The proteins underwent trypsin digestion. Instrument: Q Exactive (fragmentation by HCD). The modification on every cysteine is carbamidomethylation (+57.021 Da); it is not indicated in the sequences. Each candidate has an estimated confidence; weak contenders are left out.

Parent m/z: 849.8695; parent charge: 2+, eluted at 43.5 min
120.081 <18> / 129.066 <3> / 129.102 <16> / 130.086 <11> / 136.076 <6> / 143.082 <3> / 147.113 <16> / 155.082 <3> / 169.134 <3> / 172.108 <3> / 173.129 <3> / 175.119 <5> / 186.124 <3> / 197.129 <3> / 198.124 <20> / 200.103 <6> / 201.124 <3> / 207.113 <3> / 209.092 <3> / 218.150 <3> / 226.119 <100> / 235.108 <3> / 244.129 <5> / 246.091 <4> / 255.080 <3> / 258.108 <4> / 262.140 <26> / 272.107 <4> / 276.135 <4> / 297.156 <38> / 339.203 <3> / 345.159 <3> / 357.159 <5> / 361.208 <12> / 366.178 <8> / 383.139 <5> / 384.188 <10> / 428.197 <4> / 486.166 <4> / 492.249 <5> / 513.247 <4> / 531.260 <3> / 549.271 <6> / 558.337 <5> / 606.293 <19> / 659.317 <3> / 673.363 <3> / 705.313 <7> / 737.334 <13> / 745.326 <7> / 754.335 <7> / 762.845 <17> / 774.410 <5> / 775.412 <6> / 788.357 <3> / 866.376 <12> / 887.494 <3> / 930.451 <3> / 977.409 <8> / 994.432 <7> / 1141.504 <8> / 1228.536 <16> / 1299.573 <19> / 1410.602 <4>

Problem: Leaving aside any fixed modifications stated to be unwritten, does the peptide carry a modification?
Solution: Affirmative: carbamylation on the N-terminus.

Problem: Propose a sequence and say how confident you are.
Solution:
1. (+43.01)-MPQASFQEMGGMVDK 0.85

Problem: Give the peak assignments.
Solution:
m/z 226.119: internal PQ
m/z 297.156: internal PQA
m/z 262.140: y2
m/z 198.124: internal PQ-CO
m/z 1299.573: y12
m/z 606.293: y6
m/z 120.081: Imm-F
m/z 762.845: y14^2
m/z 147.113: y1
m/z 1228.536: y11
m/z 129.102: y1-H2O
m/z 737.334: y7
m/z 361.208: y3
m/z 866.376: y8
m/z 130.086: y1-NH3
m/z 384.188: internal PQAS
m/z 1141.504: y10
m/z 977.409: y9-NH3
m/z 994.432: y9
m/z 754.335: y14-NH3^2
m/z 549.271: y5
m/z 200.103: internal QA
m/z 383.139: b3-NH3
m/z 244.129: y2-H2O
m/z 492.249: y4
m/z 276.135: internal FQ
m/z 246.091: internal MGG
m/z 272.107: b2
m/z 258.108: internal QE
m/z 1410.602: y13-NH3
m/z 172.108: internal QA-CO
m/z 659.317: internal PQASFQ
m/z 531.260: y5-H2O
m/z 345.159: internal GGMV
m/z 207.113: internal SF-CO
m/z 235.108: internal SF

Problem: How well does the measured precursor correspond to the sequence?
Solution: That is an error of +1.9 ppm, since the calculated m/z is 849.8679.

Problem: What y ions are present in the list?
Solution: y1, y2, y3, y4, y5, y6, y7, y8, y9, y10, y11, y12 and y14.

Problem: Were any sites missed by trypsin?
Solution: None were missed.

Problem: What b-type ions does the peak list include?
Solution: b2.